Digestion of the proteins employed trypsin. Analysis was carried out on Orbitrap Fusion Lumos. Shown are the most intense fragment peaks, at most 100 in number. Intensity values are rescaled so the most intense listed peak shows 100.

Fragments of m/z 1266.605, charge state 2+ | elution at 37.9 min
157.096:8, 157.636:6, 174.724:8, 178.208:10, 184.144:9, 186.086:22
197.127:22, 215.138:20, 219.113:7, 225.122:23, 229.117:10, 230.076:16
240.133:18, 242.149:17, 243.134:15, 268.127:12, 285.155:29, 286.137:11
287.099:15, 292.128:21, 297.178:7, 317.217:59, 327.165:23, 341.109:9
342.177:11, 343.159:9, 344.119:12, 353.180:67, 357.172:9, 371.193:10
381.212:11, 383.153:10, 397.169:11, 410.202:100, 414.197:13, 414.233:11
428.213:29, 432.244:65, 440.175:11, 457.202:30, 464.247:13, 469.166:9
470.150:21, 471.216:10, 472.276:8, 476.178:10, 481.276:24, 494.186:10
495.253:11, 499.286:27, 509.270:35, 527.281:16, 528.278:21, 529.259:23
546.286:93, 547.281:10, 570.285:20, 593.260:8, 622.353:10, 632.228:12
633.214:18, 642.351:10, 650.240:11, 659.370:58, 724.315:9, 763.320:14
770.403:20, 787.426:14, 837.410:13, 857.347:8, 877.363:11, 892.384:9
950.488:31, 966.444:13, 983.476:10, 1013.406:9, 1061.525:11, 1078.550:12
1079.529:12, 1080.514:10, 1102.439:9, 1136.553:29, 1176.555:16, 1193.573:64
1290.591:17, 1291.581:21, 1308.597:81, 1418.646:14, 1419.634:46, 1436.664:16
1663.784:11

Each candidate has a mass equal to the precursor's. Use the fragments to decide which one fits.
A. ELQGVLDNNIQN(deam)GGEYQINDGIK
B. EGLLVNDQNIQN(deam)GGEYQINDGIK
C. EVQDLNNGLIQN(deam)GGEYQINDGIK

The answer is A. How many b and y ions match? 17 for A, 13 for B and 14 for C.

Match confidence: 99%
Fragment ions: internal GV = 157.096, internal QG = 186.086, a2 = 215.138, b2-H2O = 225.122, internal LD = 229.117, internal DN = 230.076, internal LQ = 242.149, b2 = 243.134, internal QGV = 285.155, internal DGI = 286.137, internal NDG = 287.099, internal YQ = 292.128, y3 = 317.217, internal NNI = 342.177, internal LDN = 343.159, internal DNN = 344.119, b3-H2O = 353.180, internal IQN(deam) = 357.172, b3 = 371.193, b4-H2O = 410.202, internal IQN(deam)G = 414.197, y4-H2O = 414.233, b4 = 428.213, y4 = 432.244, internal LDNN = 457.202, internal NIQN(deam) = 471.216, a5 = 499.286, b5-H2O = 509.270, b5 = 527.281, y5-H2O = 528.278, y5-NH3 = 529.259, y5 = 546.286, b6-H2O = 622.353, y6 = 659.370, y7-NH3 = 770.403, y7 = 787.426, y8 = 950.488, b9-NH3 = 966.444, b9 = 983.476, y9-H2O = 1061.525, b10-H2O = 1078.550, y9 = 1079.529, y10 = 1136.553, y11-NH3 = 1176.555, y11 = 1193.573, y12-H2O = 1290.591, y12-NH3 = 1291.581, y12 = 1308.597, y13-H2O = 1418.646, y13-NH3 = 1419.634, y13 = 1436.664, y15 = 1663.784